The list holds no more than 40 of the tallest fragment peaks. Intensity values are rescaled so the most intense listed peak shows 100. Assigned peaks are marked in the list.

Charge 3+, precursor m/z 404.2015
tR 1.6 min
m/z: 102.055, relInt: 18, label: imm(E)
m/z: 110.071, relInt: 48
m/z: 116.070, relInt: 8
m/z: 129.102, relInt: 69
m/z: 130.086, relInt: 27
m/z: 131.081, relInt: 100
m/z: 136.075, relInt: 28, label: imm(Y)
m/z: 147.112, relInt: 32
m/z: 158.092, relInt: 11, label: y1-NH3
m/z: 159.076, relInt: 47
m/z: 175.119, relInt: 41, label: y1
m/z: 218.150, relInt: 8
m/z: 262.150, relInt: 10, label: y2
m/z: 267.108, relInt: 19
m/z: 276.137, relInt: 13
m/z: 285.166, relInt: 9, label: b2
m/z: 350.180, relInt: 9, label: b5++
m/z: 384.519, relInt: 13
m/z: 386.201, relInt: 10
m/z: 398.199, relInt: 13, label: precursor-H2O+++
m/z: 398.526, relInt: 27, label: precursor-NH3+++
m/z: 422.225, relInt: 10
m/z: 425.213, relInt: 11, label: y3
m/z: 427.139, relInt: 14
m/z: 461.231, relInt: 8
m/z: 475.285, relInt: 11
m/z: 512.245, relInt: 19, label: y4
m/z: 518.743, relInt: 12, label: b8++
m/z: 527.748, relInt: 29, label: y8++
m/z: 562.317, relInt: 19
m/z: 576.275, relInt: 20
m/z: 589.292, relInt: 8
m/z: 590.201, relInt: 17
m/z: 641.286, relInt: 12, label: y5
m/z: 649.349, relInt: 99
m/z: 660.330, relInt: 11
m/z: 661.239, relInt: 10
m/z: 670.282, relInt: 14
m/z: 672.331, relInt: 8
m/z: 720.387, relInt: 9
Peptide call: RQREESYSR
Match confidence: secure
Not ruled out: nothing close
Elemental formula: C48H79N19O18
Mass error: -2.0 ppm
Matched intensity: 28%
Bonds covered: 7 of 8
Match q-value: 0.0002
Organism: Homo sapiens
Neutral mass: 1209.583 Da
Order not fixed by the main ion series: R3-E4

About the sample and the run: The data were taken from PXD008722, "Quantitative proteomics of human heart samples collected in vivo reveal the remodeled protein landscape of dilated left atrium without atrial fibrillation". Origin (species): Homo sapiens. Sample details: material: right atrium biopsy; clinical group: mitral valve regurgitation; fraction: 3. Proteins were digested with trypsin. MS2 spectra: HCD, acquired on Q Exactive.